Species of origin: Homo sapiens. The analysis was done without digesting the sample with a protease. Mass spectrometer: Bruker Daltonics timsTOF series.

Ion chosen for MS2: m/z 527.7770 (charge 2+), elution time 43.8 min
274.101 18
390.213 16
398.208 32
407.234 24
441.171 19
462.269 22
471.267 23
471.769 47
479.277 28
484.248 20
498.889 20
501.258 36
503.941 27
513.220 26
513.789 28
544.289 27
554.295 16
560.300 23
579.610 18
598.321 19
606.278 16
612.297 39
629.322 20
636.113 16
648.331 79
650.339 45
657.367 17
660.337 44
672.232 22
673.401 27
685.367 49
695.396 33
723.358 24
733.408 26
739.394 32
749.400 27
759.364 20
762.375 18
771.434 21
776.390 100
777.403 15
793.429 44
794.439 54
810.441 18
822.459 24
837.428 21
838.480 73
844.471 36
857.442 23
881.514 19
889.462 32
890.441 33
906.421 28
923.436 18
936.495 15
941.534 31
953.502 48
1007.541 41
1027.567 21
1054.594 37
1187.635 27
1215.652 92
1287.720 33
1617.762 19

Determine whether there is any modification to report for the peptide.
No, none.

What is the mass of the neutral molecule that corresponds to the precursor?
That works out to 1053.539 Da: (m/z − 1.00728) × 2.

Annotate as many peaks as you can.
{"554.295": "y(4)", "838.480": "y(7)", "953.502": "y(8)", "274.101": "b(3)", "501.258": "b(5)", "648.331": "b(6)", "776.390": "b(7)", "759.364": "b(7)-NH3", "906.421": "b(8)-NH3", "777.403": "b(7) iso1"}

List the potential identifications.
TDGKVFQFL (secure)

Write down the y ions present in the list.
y4, y7 and y8.

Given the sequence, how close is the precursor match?
The m/z calculates to 527.7820, so the error is -9.5 ppm.

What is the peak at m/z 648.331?
m/z 648.331 represents b(6), namely the first 6 residues (TDGKVF), charge 1+.